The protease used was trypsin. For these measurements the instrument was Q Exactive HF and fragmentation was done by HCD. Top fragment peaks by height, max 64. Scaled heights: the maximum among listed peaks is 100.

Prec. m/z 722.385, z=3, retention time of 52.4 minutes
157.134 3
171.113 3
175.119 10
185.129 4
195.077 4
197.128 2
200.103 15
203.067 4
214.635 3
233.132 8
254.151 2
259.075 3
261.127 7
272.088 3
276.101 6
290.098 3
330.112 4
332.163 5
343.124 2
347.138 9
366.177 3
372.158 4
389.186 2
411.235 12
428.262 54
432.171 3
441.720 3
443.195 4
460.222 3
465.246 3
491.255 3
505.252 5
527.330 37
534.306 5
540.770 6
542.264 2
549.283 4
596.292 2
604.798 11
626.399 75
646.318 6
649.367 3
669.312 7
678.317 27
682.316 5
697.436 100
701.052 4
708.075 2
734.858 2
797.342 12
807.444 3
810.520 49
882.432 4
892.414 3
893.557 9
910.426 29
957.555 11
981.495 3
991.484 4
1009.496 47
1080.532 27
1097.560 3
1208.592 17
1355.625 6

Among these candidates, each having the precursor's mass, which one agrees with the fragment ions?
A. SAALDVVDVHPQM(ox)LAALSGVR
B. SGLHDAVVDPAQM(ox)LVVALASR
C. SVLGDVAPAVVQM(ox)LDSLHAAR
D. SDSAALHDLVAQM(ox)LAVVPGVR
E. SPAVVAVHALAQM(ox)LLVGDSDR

(D)
Tally of matched b and y ions: 1 for A, 3 for B, 1 for C, 23 for D and 1 for E.

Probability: 99%
Ions assigned: 157.13 -> int AL-CO; 171.11 -> int VA; 175.12 -> y1; 185.13 -> int AL; 197.13 -> int VP; 200.10 -> int AQ; 203.07 -> b2; 214.64 -> y4++; 233.13 -> int M(ox)L-CO; 254.15 -> int VPG; 261.13 -> int M(ox)L; 272.09 -> b3-H2O; 276.10 -> int QM(ox); 290.10 -> b3; 332.16 -> int M(ox)LA; 343.12 -> b4-H2O; 347.14 -> int AQM(ox); 366.18 -> int LHD; 389.19 -> int QM(ox)L; 411.24 -> y4-NH3; 428.26 -> y4; 432.17 -> b5; 460.22 -> int AQM(ox)L; 465.25 -> int HDLV; 505.25 -> b10++; 527.33 -> y5; 540.77 -> b11++; 604.80 -> b12++; 626.40 -> y6; 669.31 -> b13-H2O++; 678.32 -> b13++; 682.32 -> b7; 697.44 -> y7; 701.05 -> precursor-CH4SO+++; 734.86 -> b14++; 797.34 -> b8; 810.52 -> y8; 882.43 -> a9; 892.41 -> b9-H2O; 893.56 -> y9-CH4SO; 910.43 -> b9; 957.56 -> y9; 981.50 -> a10; 991.48 -> b10-H2O; 1009.50 -> b10; 1080.53 -> b11; 1208.59 -> b12; 1355.63 -> b13